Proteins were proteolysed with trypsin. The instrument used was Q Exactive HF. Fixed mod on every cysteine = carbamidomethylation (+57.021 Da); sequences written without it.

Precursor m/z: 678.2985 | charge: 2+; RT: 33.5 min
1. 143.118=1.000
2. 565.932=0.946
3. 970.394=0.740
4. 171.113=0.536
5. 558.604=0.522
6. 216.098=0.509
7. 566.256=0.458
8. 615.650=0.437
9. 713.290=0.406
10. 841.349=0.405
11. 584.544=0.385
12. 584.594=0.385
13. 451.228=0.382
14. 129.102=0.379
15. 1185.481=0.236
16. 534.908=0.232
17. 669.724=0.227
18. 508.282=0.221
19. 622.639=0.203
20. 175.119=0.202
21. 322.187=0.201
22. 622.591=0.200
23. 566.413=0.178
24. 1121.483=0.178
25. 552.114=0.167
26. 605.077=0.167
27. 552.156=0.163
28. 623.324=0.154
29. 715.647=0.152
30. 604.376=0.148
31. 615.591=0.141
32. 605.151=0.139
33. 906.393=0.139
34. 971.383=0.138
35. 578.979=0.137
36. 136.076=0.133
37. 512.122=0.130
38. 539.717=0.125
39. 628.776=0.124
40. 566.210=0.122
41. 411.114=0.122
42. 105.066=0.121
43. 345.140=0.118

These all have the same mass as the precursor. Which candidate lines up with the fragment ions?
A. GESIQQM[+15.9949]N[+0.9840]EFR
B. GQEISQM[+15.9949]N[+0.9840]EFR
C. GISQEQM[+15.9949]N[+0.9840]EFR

GISQEQM[+15.9949]N[+0.9840]EFR, labeled C. In terms of matched b and y ions, the counts are 6 for A, 6 for B and 9 for C.

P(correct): 99%
Fragment assignments:
143.118 → a2
970.394 → y7
171.113 → b2
566.256 → y4
713.290 → y5
841.349 → y6
451.228 → y3
1185.481 → y9
175.119 → y1
322.187 → y2
1121.483 → y9-CH4SO
906.393 → y7-CH4SO
345.140 → internal SQE